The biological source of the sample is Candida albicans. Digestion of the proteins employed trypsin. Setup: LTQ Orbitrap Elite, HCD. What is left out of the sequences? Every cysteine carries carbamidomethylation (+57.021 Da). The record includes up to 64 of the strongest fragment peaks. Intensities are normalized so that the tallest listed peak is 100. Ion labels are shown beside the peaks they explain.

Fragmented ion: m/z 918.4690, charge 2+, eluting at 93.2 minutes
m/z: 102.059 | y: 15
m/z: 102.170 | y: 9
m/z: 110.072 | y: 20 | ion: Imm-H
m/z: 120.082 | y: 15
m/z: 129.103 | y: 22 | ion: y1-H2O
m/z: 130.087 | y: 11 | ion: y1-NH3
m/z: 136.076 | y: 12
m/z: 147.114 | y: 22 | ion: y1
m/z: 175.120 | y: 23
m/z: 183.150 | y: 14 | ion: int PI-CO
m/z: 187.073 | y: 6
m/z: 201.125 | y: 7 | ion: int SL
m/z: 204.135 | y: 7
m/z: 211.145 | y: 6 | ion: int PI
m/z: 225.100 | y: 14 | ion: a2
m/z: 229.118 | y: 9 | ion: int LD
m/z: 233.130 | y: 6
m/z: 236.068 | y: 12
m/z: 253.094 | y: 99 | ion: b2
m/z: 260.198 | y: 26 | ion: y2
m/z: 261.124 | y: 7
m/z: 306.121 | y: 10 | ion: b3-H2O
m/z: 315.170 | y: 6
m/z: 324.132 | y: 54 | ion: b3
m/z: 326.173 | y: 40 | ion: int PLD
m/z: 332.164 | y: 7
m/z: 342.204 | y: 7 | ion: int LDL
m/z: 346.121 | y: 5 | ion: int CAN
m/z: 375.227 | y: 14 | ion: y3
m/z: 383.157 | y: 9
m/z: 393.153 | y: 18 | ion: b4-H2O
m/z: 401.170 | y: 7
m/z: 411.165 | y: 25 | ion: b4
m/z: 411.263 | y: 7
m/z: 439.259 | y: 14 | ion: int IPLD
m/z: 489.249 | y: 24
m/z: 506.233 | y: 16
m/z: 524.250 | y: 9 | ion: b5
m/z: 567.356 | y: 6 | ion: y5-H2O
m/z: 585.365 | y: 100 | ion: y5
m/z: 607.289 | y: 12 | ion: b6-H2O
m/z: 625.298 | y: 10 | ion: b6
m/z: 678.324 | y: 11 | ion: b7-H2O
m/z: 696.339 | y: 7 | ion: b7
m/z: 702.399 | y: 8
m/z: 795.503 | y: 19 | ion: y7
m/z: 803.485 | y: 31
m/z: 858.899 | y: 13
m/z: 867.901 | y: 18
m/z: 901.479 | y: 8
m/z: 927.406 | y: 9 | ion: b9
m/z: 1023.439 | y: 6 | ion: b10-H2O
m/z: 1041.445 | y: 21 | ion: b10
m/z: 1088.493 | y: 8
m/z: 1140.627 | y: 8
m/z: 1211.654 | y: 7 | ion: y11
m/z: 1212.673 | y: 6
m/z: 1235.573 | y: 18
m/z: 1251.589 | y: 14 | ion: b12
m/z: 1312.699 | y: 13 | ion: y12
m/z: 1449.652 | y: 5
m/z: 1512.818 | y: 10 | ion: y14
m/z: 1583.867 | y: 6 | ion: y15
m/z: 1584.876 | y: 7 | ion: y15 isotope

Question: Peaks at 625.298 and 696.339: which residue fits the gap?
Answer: The peaks are 71.041 apart, matching alanine (A) with residue mass 71.037.

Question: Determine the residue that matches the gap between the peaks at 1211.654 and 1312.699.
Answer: Peak-to-peak difference 101.045; matches threonine (T), residue mass 101.048.

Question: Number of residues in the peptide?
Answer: Residues: 17.

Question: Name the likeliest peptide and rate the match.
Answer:
#1 DHASLTACANPIPLDLK (strong, 90%)

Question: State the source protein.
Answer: Thioredoxin peroxidase (AHP1, Q5AF44), residues 20 to 36.

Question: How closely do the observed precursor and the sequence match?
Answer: The calculated m/z equals 918.4696; accordingly, the error equals -0.7 ppm.

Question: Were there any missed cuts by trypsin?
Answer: Zero missed sites.

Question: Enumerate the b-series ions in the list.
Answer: b2, b3, b4, b5, b6, b7, b9, b10 and b12.